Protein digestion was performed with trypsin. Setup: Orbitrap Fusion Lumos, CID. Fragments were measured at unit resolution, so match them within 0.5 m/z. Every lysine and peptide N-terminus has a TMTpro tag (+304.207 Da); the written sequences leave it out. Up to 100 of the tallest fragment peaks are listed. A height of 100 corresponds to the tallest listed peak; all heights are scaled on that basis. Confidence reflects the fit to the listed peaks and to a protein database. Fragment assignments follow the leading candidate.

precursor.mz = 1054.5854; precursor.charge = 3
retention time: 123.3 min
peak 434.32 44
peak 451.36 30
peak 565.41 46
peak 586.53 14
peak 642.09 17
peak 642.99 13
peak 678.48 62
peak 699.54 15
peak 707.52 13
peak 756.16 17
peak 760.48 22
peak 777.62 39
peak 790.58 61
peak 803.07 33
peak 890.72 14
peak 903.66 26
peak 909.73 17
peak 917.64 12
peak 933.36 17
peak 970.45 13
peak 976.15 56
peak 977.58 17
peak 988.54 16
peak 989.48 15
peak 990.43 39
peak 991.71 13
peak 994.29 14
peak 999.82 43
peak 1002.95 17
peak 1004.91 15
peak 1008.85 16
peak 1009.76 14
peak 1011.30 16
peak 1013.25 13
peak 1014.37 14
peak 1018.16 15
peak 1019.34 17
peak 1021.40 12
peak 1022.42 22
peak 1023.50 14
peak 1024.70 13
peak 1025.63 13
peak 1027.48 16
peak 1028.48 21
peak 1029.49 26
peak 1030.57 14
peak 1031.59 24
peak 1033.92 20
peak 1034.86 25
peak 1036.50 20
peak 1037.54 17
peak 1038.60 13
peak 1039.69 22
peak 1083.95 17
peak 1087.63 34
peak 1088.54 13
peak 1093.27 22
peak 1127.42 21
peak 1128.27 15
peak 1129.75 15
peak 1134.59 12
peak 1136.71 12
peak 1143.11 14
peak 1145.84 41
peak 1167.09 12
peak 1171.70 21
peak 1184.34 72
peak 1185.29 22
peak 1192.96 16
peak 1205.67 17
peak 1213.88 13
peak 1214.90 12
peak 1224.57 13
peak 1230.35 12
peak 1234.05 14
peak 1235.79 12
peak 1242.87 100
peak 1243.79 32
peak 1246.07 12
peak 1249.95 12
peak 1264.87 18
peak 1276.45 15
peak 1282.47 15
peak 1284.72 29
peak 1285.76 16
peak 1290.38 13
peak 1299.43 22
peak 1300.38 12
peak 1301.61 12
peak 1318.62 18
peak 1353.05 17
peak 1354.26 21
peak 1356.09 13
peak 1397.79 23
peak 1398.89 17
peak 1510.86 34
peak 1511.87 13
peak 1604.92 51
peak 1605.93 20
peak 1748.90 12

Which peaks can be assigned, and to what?
1242.87 → b20++
1184.34 → b19-H2O++
678.48 → y3
790.58 → b12-H2O++
565.41 → y2
434.32 → b1
777.62 → y4
1510.86 → b11
451.36 → y1
1284.72 → b9
1397.79 → b10
760.48 → b4
1299.43 → b21++
1093.27 → b17++
1171.70 → b8
1028.48 → b16++
977.58 → y6
1398.89 → b10 M+1
756.16 → b11++
1285.76 → b9 M+1
890.72 → y5 or b14-H2O++
1511.87 → b11 M+1
1290.38 → b21-H2O++
1235.79 → y8
1136.71 → b18++

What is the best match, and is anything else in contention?
EPQTPTNVIILSEAEEESLVLNK - 99%

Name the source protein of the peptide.
Nuclear pore complex protein Nup88 (NUP88, Q99567), residues 204 to 226.

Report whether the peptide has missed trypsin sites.
Count: 0.

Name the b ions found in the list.
b1, b4, b8, b9, b10, b11, b16, b17, b18, b20 and b21.